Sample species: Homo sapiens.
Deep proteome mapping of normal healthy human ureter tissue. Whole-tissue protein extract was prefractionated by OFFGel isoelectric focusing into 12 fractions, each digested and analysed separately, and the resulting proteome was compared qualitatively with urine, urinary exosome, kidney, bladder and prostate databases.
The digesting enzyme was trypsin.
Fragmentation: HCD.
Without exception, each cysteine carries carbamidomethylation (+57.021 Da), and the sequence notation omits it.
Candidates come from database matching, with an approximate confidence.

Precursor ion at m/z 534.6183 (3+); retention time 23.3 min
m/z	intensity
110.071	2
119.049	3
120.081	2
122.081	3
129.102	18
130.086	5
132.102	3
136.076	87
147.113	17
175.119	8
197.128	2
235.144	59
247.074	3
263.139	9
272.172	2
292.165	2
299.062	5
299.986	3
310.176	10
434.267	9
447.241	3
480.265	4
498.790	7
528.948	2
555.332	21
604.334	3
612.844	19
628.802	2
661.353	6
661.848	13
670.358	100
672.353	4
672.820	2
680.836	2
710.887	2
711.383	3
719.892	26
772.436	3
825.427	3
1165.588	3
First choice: YVDDIEKGHTLRR
Reliability: 99%
Modifications: none
Monoisotopic mass: 1600.8322 Da
Error: +0.6 ppm
Share of listed intensity explained: 80%
Order not shown by the fragments: K7-R12
Fragment assignments:
m/z 175.119: y(1)
m/z 434.267: y(7)^2+
m/z 498.790: y(8)^2+
m/z 555.332: y(9)^2+
m/z 612.844: y(10)^2+
m/z 670.358: y(11)^2+
m/z 447.241: y(11)^3+
m/z 719.892: y(12)^2+
m/z 480.265: y(12)^3+
m/z 263.139: b(2)
m/z 604.334: y(10)-NH3^2+
m/z 661.353: y(11)-H2O^2+
m/z 661.848: y(11)-NH3^2+
m/z 710.887: y(12)-H2O^2+
m/z 711.383: y(12)-NH3^2+
m/z 235.144: a(2)
m/z 528.948: p-NH3^3+
m/z 110.071: Imm-H
m/z 136.076: Imm-Y